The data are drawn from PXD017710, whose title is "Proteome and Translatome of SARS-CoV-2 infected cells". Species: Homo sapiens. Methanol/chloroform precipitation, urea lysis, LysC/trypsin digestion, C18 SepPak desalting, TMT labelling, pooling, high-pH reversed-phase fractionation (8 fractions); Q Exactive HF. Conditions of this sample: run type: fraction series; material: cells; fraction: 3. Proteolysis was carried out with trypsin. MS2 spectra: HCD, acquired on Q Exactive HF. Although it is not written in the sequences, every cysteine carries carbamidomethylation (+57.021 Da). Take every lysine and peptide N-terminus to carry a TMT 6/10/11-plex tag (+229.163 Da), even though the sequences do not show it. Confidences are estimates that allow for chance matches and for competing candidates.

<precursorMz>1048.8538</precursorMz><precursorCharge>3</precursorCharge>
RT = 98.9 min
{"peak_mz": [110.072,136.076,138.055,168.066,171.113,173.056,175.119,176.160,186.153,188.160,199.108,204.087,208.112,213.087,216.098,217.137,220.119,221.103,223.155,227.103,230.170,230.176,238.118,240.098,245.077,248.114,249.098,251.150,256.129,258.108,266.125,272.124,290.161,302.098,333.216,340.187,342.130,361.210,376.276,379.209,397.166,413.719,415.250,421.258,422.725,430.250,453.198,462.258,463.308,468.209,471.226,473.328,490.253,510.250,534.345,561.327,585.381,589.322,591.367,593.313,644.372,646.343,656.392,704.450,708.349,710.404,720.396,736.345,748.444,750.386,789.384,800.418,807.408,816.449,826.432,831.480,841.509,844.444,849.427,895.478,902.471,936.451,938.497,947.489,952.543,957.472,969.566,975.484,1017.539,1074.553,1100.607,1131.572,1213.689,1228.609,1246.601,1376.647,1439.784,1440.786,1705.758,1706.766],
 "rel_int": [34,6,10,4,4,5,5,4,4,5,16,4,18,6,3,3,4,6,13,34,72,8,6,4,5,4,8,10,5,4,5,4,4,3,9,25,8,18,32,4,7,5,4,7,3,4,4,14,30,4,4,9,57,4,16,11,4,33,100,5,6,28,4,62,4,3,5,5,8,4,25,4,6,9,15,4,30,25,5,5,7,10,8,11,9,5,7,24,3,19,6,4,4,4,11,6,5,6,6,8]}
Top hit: MEVGPTMVGDEQSDPELMQHLGASK
Conf.: very high, 99%
Monoisotopic mass: 3143.5343 Da | Cleavages seen: 19 of 24 | Order taken from the database: P5-T6, E11-D14, P15-E16
Annotated peaks:
376.276: y1
463.308: y2
534.345: y3
591.367: y4
704.450: y5
841.509: y6
421.258: y6++
969.566: y7
1100.607: y8
1213.689: y9
1439.784: y11
720.396: y11++
361.210: b1
490.253: b2
589.322: b3
646.343: b4
844.444: b6
975.484: b7
1074.553: b8
1131.572: b9
1246.601: b10
1705.758: b14
223.155: y2-H2O++
952.543: y7-NH3
826.432: b6-H2O
957.472: b7-H2O
333.216: a1
462.258: a2
561.327: a3
816.449: a6
947.489: a7
171.113: internal LG
173.056: internal GD
199.108: internal PT
213.087: internal DP
216.098: internal QS
227.103: internal PE
238.118: internal GPT-H2O
240.098: internal EQ-H2O
245.077: internal DE
251.150: internal HL
256.129: internal GPT
258.108: internal EQ
266.125: internal QH
272.124: internal VGD
302.098: internal GDE
340.187: internal PEL
342.130: internal DPE
379.209: internal QHL
397.166: internal MQH
471.226: internal PELM
510.250: internal LMQH
736.345: internal PELMQH
110.072: immonium H
230.170: cleaved tag
1440.786: y11 M+1
1706.766: b14 M+1